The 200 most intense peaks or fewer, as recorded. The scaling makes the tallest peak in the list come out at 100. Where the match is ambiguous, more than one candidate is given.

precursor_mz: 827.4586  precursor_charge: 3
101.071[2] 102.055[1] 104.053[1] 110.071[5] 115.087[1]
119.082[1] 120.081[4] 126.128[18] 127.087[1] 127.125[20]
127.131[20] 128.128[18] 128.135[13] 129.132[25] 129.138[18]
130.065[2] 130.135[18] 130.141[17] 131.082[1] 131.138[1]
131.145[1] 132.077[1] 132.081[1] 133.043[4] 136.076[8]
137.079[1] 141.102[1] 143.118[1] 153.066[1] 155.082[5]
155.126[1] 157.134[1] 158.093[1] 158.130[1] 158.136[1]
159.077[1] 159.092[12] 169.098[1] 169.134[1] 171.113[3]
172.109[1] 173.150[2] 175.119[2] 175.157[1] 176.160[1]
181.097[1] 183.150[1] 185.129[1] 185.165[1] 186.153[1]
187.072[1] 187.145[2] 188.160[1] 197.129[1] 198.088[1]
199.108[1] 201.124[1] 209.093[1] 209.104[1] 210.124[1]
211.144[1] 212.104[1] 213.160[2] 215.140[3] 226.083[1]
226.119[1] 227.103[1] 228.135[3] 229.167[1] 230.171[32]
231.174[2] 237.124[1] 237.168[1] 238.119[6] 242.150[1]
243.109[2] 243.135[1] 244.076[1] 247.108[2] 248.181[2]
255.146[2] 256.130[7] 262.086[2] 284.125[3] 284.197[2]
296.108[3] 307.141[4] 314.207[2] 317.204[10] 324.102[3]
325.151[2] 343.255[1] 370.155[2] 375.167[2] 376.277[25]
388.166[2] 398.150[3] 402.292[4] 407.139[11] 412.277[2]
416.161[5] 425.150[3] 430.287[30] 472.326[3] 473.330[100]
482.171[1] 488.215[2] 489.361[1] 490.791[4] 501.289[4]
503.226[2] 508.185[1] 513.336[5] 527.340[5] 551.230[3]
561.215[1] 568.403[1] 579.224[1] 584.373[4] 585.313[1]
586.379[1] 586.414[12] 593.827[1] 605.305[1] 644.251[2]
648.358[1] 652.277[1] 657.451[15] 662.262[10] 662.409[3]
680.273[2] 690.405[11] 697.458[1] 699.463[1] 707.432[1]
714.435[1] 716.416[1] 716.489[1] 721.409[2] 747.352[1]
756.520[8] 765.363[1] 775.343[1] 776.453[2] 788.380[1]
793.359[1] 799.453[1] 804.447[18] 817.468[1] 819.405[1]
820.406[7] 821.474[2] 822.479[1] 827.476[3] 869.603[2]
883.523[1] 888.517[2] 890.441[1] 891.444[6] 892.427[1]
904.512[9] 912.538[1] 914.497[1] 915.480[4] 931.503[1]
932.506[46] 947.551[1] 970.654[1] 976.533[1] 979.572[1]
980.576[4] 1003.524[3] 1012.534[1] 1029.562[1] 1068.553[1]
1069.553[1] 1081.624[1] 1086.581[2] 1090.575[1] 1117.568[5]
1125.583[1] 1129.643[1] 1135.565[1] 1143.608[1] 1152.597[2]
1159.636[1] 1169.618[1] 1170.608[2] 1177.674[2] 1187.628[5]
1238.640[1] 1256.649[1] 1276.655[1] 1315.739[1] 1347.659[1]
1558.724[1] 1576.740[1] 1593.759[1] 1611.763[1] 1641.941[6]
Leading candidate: [TMT6plex]-SLPYNQPGTC[Carbamidomethyl]YTLVALPK[TMT6plex] (confidence 0.99)
Modifications: a TMT 6/10/11-plex tag on the N-terminus, carbamidomethylation on C10 and a TMT 6/10/11-plex tag on K18
Monoisotopic mass: 2479.3551 Da
Intensity explained: 76%
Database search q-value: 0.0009
From protein: Coatomer subunit gamma-1 (COPG1, Q9Y678)
Residues: 697-714
Precursor neutral mass: 2479.354 Da
Fragment assignments: 101.071 is imm(Q), 126.128 is reporter ion, 127.087 is internal-PG-CO, 127.125 is reporter ion, 127.131 is reporter ion, 128.128 is reporter ion, 128.135 is reporter ion, 129.132 is reporter ion, 129.138 is reporter ion, 130.135 is reporter ion, 130.141 is reporter ion, 131.082 is internal-GT-CO, 131.138 is reporter ion, 131.145 is reporter ion, 133.043 is imm(C(cam)), 136.076 is imm(Y), 137.079 is imm(Y) M+1, 143.118 is internal-VA-CO, 155.082 is internal-PG, 157.134 is internal-AL-CO, 159.077 is internal-GT, 171.113 is internal-VA, 183.150 is internal-LP-CO, 185.129 is internal-AL, 185.165 is internal-LV-CO, 187.145 is internal-TL-CO, 197.129 is internal-TL-H2O, 211.144 is internal-LP, 213.160 is internal-LV, 215.140 is internal-TL, 226.119 is internal-QP, 230.171 is tag ion, 231.174 is tag ion M+1, 237.168 is y2++, 238.119 is internal-PGT-H2O, 243.109 is internal-NQ, 244.076 is internal-TC[Carbamidomethyl]-H2O, 256.130 is internal-PGT, 262.086 is internal-TC[Carbamidomethyl], 284.197 is internal-LVA, 296.108 is internal-C[Carbamidomethyl]Y-CO, 314.207 is internal-TLV, 317.204 is b1+, 324.102 is internal-C[Carbamidomethyl]Y, 375.167 is internal-PYN, 376.277 is y1+, 402.292 is a2+, 407.139 is internal-TC[Carbamidomethyl]Y-H2O, 412.277 is b2-H2O+, 416.161 is internal-PGTC[Carbamidomethyl], 425.150 is internal-TC[Carbamidomethyl]Y, 430.287 is b2+, 473.330 is y2+, 482.171 is internal-GTC[Carbamidomethyl]Y, 503.226 is internal-PYNQ, 527.340 is b3+, 568.403 is y3-H2O+, 579.224 is internal-PGTC[Carbamidomethyl]Y, 586.414 is y3+, 657.451 is y4+, 662.409 is a4+, 680.273 is internal-PGTC[Carbamidomethyl]YT, 690.405 is b4+, 756.520 is y5+, 776.453 is a5+, 804.447 is b5+, 869.603 is y6+, 904.512 is a6+, 914.497 is b6-H2O+, 915.480 is b6-NH3+, 932.506 is b6+, 970.654 is y7+, 1012.534 is b7-NH3+, 1029.562 is b7+, 1069.553 is b8-NH3+, 1086.581 is b8+, 1159.636 is a9+, 1169.618 is b9-H2O+, 1170.608 is b9-NH3+, 1187.628 is b9+, 1347.659 is b10+, 1593.759 is b12-H2O+, 1611.763 is b12+

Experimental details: Sample from Homo sapiens. Conditions of this sample: strain: iPSC line with NKX2-1 GFP and SFTPC tdTomato reporters; material: iPSC-derived alveolar epithelial type 2 cells; genotype: doxycycline-inducible KRAS G12D in AAVS1; extract: whole proteome; tmt mix: doxycycline vs vehicle. Digestion was done with trypsin. Acquisition was done on Q Exactive HF-X. Where isotope peaks gave a fragment's charge, it was converted to its singly charged m/z.